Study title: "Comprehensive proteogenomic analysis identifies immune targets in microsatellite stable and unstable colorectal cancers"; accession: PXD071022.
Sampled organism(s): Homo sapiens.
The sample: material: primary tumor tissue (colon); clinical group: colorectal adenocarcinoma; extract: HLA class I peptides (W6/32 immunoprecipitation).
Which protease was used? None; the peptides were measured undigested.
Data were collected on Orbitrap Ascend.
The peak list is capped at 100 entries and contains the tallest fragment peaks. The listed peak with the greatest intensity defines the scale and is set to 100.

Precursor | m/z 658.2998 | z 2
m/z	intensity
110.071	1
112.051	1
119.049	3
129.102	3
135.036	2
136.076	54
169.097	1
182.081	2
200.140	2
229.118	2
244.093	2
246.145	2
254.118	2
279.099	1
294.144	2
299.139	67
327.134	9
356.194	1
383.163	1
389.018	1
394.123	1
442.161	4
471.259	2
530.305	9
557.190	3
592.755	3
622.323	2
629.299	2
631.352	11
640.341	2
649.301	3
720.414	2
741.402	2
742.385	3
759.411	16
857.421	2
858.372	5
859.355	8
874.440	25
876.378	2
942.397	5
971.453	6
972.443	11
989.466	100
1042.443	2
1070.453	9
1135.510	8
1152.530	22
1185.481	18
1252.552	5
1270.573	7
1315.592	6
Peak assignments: y(8) = 989.466 | a(2) = 299.139 | imm(Y) = 136.076 | y(7) = 874.440 | y(9) = 1152.530 | y(6) = 759.411 | y(8)-NH3 = 972.443 | y(5) = 631.352 | b(8) = 1070.453 | b(2) = 327.134 | y(4) = 530.305 | y(9)-NH3 = 1135.510 | y(8)-H2O = 971.453 | parent = 1315.592 | b(7) = 942.397 | b(3) = 442.161 | b(4) = 557.190 | b(9)^2+ = 592.755 | y(6)-NH3 = 742.385 | parent-H2O^2+ = 649.301 | y(2) = 246.145 | y(7)-NH3 = 857.421 | y(6)-H2O = 741.402 | internal-DQ = 244.093 | y(2)-NH3 = 229.118 | internal-YDD = 394.123 | y(3)-H2O = 356.194 | internal-YD = 279.099
Peptide call: YYDDQTRQNI (high)
PTMs: none
Molecular formula: C56H82N16O21
Calculated monoisotopic mass: 1314.5840 Da
Mass error: +0.8 ppm
Explained intensity: 83%
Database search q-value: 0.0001
Species: Homo sapiens
Residues the ladder does not order: none